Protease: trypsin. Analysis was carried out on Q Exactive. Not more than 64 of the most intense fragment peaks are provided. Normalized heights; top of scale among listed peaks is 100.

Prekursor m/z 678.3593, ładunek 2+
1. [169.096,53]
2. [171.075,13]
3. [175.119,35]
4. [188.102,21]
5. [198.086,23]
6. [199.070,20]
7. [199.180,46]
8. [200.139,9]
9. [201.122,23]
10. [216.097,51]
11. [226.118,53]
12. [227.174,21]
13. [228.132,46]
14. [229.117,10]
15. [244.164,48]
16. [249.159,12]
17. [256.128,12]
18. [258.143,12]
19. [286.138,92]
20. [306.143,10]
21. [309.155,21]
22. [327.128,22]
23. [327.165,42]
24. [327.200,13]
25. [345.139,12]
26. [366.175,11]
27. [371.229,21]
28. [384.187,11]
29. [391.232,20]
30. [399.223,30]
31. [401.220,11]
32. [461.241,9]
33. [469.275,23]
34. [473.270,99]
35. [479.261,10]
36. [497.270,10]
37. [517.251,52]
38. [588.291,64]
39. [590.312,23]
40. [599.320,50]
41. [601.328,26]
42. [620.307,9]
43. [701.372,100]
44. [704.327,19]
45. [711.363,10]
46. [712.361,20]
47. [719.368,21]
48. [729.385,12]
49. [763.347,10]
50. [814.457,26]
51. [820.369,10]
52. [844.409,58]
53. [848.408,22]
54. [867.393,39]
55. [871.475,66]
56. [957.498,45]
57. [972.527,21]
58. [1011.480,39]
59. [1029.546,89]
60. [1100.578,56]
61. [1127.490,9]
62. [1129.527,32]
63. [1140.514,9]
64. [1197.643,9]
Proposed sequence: SAPAGTGIIAGGPMR (99%)
Chemical formula: C57H98N18O18S
Intensity explained: 47%
Bond coverage: 10 of 14
Residues the ladder does not order: S1-A2, G11-M14
Interpreted peaks:
ion	m/z
y1	175.119
y5	517.251
y6	588.291
y7	701.372
y8	814.457
y9	871.475
y10	972.527
y11	1029.546
y12	1100.578
y13	1197.643
y13(2+)	599.320
b3	256.128
b4	327.165
b5	384.187
y8-NH3(2+)	399.223
y13-H2O(2+)	590.312
b4-H2O	309.155
b5-H2O	366.175
a3	228.132
internal GTG-H2O	198.086
internal GTG	216.097
internal PAG	226.118
internal PAGTGI	497.270